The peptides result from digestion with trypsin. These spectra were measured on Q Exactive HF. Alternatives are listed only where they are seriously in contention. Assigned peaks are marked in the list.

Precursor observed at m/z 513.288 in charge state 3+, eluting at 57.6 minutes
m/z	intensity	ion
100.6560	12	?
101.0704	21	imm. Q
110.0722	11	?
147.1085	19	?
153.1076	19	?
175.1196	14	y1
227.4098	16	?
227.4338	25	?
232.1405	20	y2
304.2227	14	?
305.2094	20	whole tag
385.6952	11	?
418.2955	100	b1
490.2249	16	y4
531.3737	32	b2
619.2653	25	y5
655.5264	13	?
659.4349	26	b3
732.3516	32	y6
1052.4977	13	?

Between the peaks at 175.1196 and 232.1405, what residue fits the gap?
The gap equals 57.0209 and corresponds to glycine (G), which has a residue mass of 57.0215.

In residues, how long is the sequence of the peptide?
Number of residues: 10.

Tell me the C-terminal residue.
That is arginine (R).

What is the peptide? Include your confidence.
(+304.21)-LIQFLEEEGR [almost certain, 99%]

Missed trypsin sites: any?
No.

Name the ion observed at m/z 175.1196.
Ion: y1. m/z: 175.1196. Corresponds to the last residue (R), charge 1+.